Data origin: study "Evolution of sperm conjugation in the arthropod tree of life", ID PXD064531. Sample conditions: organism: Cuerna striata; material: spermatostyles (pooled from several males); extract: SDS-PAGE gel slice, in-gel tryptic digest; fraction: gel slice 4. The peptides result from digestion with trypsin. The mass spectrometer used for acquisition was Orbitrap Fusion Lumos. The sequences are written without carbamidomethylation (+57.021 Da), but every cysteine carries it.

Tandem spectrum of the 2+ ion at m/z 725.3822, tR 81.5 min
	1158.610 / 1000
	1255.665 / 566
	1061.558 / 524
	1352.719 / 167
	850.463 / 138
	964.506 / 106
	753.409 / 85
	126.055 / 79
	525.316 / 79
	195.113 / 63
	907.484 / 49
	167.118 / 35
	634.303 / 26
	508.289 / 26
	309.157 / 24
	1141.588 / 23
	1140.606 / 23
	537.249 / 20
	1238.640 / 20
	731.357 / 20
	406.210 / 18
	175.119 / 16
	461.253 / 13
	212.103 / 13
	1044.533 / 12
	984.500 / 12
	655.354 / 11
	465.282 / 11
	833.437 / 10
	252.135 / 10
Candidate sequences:
1. PPPPGKVCDIDVR [98%]
Mods: only the fixed ones; Calculated monoisotopic mass: 1448.7446 Da; Explained intensity: 77%; Protein match: Sodium/potassium-transporting ATPase subunit beta (g.26518, A0A1B6G1H7); Location: 158-170; Precursor neutral mass: 1448.750 Da; Specificity: one end was not made by the enzyme
Ions assigned: 175.119 y1, 1158.610 y10, 1255.665 y11, 1352.719 y12, 195.113 b2, 833.437 b8, 1061.558 b10, 1140.606 y10-H2O, 1141.588 y10-NH3, 1238.640 y11-NH3, 1044.533 b10-NH3, 167.118 a2, 252.135 internal PPG